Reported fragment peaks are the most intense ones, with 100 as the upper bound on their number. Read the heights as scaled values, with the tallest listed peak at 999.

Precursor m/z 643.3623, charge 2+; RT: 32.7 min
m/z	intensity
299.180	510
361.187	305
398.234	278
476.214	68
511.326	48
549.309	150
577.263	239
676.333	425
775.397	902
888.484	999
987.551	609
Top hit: GIQVIVVTDGER
Assignment confidence: 0.99
Competing matches: none in contention
Modifications: none
Chemical formula: C55H96N16O19
Calculated monoisotopic mass: 1284.7038 Da
Precursor mass error: +4.9 ppm
Matched intensity: 89%
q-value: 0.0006
Precursor neutral mass: 1284.710 Da
Explained peaks:
y8 888.484
y7 775.397
y9 987.551
y6 676.333
y3 361.187
b4 398.234
y5 577.263
y10-H2O 2+ 549.309
y4 476.214
b5 511.326

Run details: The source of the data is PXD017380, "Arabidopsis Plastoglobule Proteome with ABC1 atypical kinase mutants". The sample is from Arabidopsis thaliana. Conditions of this sample: strain: Col-0; time: 2.5 weeks growth; medium: soil, 16 hour photoperiod. The peptides result from digestion with trypsin. Spectra were acquired on Q Exactive.